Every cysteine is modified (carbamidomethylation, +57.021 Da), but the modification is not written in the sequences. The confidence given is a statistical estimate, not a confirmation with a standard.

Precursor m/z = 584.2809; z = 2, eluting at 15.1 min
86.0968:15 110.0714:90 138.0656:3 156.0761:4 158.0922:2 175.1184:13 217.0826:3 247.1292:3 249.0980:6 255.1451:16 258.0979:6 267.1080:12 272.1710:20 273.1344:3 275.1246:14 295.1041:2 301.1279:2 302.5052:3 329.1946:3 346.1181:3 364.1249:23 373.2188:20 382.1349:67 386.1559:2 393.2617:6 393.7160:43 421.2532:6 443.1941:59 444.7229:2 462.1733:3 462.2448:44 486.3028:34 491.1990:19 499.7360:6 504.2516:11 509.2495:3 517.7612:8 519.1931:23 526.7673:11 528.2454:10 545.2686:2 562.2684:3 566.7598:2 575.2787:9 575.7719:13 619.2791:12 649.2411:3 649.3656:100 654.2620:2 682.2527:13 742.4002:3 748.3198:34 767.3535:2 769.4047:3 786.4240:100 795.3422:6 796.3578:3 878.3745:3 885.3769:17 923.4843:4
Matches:
- DEHHYITPR, probability 0.99
Molecular formula: C51H74N16O16; Monoisotopic mass: 1166.5469 Da; Mass error: +0.3 ppm; Explained intensity: 78%; Neutral mass: 1166.547 Da; Stretches of unproven order: none
Annotation: 86.0968 immonium L/I | 110.0714 immonium H | 158.0922 y1-NH3 | 175.1184 y1 | 217.0826 a2 | 247.1292 internal-HH-CO | 249.0980 internal-EH-H2O | 255.1451 y2-NH3 | 267.1080 internal-EH | 272.1710 y2 | 273.1344 internal-HY-CO | 275.1246 internal-HH | 301.1279 internal-HY | 364.1249 b3-H2O | 373.2188 y3 | 382.1349 b3 | 393.7160 y6++ | 462.2448 y7++ | 486.3028 y4 | 491.1990 a4 | 517.7612 y8-H2O++ | 519.1931 b4 | 526.7673 y8++ | 575.2787 precursor-H2O++ | 575.7719 precursor-NH3++ | 649.3656 y5 | 654.2620 a5 | 682.2527 b5 | 769.4047 y6-NH3 | 786.4240 y6 | 795.3422 b6 | 878.3745 b7-H2O | 923.4843 y7
Further peaks fit a co-eluting peptide: LGIHEDSQNR, charge 2, m/z 584.79; its peaks: 421.2532 b4 | 504.2516 y4 | 619.2791 y5 | 748.3198 y6 | 885.3769 y7

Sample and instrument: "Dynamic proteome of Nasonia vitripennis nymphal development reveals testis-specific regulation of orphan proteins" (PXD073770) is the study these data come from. Biological source: Nasonia vitripennis. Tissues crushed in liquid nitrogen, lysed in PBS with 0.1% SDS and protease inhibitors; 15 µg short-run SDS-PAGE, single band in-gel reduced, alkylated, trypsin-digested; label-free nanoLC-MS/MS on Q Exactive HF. Protease: trypsin. Analysis was carried out on Q Exactive HF.